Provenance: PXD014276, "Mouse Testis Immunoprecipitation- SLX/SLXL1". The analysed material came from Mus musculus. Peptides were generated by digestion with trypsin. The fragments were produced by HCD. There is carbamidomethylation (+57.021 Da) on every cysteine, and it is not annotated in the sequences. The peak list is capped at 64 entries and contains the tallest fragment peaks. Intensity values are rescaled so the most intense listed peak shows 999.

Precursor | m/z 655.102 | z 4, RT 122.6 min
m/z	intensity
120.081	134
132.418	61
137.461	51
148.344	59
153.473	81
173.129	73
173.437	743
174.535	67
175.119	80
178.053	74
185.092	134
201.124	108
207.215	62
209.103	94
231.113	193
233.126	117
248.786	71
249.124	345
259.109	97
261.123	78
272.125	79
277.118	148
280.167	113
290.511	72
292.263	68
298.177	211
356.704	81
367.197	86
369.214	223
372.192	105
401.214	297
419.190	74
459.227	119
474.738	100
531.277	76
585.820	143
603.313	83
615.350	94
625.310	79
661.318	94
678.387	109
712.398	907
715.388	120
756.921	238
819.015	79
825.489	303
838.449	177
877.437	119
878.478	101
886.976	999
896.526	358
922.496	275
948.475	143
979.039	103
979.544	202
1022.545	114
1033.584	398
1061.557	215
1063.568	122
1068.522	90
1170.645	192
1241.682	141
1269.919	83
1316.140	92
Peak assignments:
ion	m/z
y1 +R	175.12
y3 +PE	401.21
y5 +TI	615.35
y6 +P	712.40
y6^2	356.70
y7 +L	825.49
y8 +A	896.53
y9 +H	1033.58
y10 +H	1170.65
y10^2	585.82
y11 +A	1241.68
y14^2 +SAI	756.92
y15^2 +Y	838.45
y16^2 +P	886.98
y17^2 +A	922.50
y18^2 +L	979.04
y19^2 +S	1022.55
b2 +EF	277.12
b6	661.32
y16-NH3^2	878.48
b2-H2O	259.11
b3-H2O	372.19
b4-H2O	459.23
a2	249.12
internal LS-CO	173.13
internal SP	185.09
internal LS	201.12
internal AH	209.10
internal PY	261.12
internal SPS	272.13
internal LSP-H2O	280.17
internal LSP	298.18
internal PSLA	369.21
internal PYSAIA	603.31
Imm-F	120.08
y18^2 iso1	979.54
ID: EFLSPSLAPYSAIAHHALPTIPER, near certain, 99%
Modifications: none
Formula: C121H185N31O34
Bond coverage: 16 of 23
From protein: Unconventional prefoldin RPB5 interactor (Uri1, Q3TLD5)
Protein positions: 481-504
Precursor neutral mass: 2616.379 Da
Order not shown by the fragments: E1-F2, L3-P5, S11-I13, T20-I21, P22-E23